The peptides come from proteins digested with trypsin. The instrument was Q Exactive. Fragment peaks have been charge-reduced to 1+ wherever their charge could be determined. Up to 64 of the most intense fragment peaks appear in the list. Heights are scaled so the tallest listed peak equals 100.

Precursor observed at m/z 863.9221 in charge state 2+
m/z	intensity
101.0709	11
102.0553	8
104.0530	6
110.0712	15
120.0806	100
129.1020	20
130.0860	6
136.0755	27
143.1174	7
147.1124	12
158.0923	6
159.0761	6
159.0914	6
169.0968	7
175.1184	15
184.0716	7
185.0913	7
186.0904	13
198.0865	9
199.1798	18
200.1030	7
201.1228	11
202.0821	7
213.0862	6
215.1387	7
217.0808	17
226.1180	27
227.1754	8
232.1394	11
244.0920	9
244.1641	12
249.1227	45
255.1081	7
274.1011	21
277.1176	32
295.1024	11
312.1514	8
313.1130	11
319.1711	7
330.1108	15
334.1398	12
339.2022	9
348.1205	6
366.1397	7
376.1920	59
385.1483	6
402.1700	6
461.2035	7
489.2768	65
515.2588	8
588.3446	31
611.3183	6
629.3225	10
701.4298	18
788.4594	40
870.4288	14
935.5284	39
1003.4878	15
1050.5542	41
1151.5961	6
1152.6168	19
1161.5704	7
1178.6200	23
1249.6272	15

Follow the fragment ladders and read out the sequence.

Charge 2+ and m/z 863.9221 put the neutral mass of the precursor at 1725.830 Da.

y ladder, read from the C-terminal end, beginning with water plus a proton (19.018):
y1 175.1184: +156.1006 = R
y2 232.1394: +57.0210 = G
y3 319.1711: +87.0317 = S
y4 376.1920: +57.0209 = G
y5 489.2768: +113.0848 = L/I
y6 588.3446: +99.0678 = V
y7 701.4298: +113.0852 = L/I
y8 788.4594: +87.0296 = S
y9 935.5284: +147.0690 = F
y10 1050.5542: +115.0258 = D
y11 1178.6200: +128.0658 = Q
Step from the final y ion to the whole peptide (MH+): 548.22 = an unread stretch

b ladder as read from the N-terminus, with a proton (1.007) as the base:
b2 277.1176: +276.1103 = possibly E + F
b3 334.1398: +57.0222 = G

The complement of y 1178.6200 lies 215.08 from b 334.1398: possibly N + T, or Q + S

Result: [276.1103 Da]G[215.08 Da]QDFSLVLGSGR, incomplete where a mass is shown. L is written for L/I.

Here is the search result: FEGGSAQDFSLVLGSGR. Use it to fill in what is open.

FE accounts for the 276.1103 gap (calc. 276.111).
GSA accounts for the 215.08 gap (calc. 215.091).
Peptide mass: 1725.832 Da (calculated).

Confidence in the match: high, 99%
Fragment annotation:
101.07  immonium Q
102.06  immonium E
120.08  immonium F
158.09  y1-NH3
159.08  internal-SA
175.12  y1
184.07  internal-GGS-H2O
200.10  internal-AQ
201.12  internal-SL
202.08  internal-GGS
232.14  y2
244.09  internal-QD
249.12  a2
277.12  b2
319.17  y3
334.14  b3
376.19  y4
489.28  y5
588.34  y6
701.43  y7
788.46  y8
935.53  y9
1050.55  y10
1178.62  y11